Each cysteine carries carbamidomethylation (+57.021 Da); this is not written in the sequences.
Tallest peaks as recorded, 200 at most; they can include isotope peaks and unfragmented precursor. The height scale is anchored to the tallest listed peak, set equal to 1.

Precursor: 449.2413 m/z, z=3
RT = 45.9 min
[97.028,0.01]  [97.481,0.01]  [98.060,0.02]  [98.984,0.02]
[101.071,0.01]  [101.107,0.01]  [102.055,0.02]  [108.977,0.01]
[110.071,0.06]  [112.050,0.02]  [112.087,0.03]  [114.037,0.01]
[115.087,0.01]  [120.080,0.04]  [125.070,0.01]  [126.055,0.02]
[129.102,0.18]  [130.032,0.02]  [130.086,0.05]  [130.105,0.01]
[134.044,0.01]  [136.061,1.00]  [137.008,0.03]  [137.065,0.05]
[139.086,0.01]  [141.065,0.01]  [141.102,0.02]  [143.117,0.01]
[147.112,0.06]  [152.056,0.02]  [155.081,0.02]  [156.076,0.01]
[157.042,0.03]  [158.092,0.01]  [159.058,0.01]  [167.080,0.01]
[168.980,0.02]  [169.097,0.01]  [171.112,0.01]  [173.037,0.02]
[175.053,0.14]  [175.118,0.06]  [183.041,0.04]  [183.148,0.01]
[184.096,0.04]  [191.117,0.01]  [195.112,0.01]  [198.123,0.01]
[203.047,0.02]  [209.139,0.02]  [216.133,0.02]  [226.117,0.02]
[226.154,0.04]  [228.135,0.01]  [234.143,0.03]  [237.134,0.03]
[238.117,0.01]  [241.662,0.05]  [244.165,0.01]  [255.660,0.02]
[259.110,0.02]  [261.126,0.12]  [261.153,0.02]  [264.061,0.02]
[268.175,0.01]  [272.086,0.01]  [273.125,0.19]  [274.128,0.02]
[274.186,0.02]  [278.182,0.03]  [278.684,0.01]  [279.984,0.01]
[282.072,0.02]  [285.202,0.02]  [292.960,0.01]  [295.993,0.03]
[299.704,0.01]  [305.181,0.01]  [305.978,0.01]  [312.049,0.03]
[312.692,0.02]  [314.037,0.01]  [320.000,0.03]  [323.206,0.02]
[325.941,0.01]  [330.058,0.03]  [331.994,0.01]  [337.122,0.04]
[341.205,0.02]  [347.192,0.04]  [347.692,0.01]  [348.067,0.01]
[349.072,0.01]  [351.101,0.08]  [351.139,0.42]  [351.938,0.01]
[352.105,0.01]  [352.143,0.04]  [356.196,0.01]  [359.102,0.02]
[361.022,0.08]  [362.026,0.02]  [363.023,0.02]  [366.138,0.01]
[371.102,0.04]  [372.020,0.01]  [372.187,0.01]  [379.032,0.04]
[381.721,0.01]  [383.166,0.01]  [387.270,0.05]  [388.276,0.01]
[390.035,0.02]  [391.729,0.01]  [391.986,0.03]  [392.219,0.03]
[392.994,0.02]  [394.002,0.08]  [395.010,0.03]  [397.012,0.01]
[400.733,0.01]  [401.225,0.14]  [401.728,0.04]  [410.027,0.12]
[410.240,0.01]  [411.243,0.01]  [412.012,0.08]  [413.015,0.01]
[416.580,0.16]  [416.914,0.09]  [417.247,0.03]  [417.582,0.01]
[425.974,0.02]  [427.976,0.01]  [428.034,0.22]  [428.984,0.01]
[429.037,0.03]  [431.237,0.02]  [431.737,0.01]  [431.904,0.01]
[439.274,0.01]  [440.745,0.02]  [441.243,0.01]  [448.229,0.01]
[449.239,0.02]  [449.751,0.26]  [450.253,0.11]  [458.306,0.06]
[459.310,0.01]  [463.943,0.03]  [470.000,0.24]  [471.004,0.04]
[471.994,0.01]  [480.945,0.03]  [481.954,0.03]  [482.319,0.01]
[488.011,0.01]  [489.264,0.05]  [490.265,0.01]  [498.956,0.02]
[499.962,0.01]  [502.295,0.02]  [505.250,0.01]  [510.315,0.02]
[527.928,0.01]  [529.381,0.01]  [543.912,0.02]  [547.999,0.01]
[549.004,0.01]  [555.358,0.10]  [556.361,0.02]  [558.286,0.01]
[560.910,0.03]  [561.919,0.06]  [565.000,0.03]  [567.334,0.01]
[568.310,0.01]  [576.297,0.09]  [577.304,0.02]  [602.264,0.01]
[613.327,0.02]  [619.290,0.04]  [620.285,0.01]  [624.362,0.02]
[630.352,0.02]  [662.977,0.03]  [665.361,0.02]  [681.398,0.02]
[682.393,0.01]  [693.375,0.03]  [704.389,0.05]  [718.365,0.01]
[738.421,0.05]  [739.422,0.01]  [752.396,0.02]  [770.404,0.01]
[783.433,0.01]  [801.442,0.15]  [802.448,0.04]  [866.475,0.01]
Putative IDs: {"RKPGAGGS[+79.9663]PALVR": 0.90}
Formula: C54H97N20O18P; Precursor error: -0.5 ppm; Bonds covered: 9 of 12; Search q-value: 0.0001; From protein: MAP7 domain-containing protein 1 (Map7d1, A0A8I5ZM56); Position in protein: 394-406; Neutral mass: 1344.702 Da; Order taken from the database: R1-K2, P3-G4, G7-S8
Peaks accounted for:
| m/z | ion |
|---|---|
| 175.12 | y(1) |
| 274.19 | y(2) |
| 387.27 | y(3) |
| 458.31 | y(4) |
| 555.36 | y(5) |
| 278.18 | y(5)++ |
| 285.20 | b(2) |
| 439.27 | b(4) |
| 510.32 | b(5) |
| 255.66 | b(5)++ |
| 567.33 | b(6) |
| 158.09 | y(1)-NH3 |
| 312.69 | y(6)-H3PO4++ |
| 681.40 | y(7)-H3PO4 |
| 341.21 | y(7)-H3PO4++ |
| 738.42 | y(8)-H3PO4 |
| 866.48 | y(10)-H3PO4 |
| 268.18 | b(2)-NH3 |
| 693.38 | b(8)-H3PO4 |
| 347.19 | b(8)-H3PO4++ |
| 431.24 | b(10)-H3PO4++ |
| 482.32 | a(5) |
| 416.58 | prec-H3PO4+++ |
| 449.24 | prec+++ |
| 101.11 | K immonium |
| 112.09 | R-NH3 immonium |
| 278.68 | y(5)++ 13C |
| 347.69 | b(8)-H3PO4++ 13C |
| 388.28 | y(3) 13C |
| 416.91 | prec-H3PO4+++ 13C |
| 417.25 | prec-H3PO4+++ 13C2 |
| 417.58 | prec-H3PO4+++ 13C3 |
| 431.74 | b(10)-H3PO4++ 13C |
| 459.31 | y(4) 13C |
| 556.36 | y(5) 13C |
| 739.42 | y(8)-H3PO4 13C |

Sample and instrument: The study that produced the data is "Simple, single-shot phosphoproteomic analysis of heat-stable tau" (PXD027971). The study covers Macaca mulatta and Rattus norvegicus. The digesting enzyme was trypsin. Spectra from Q Exactive.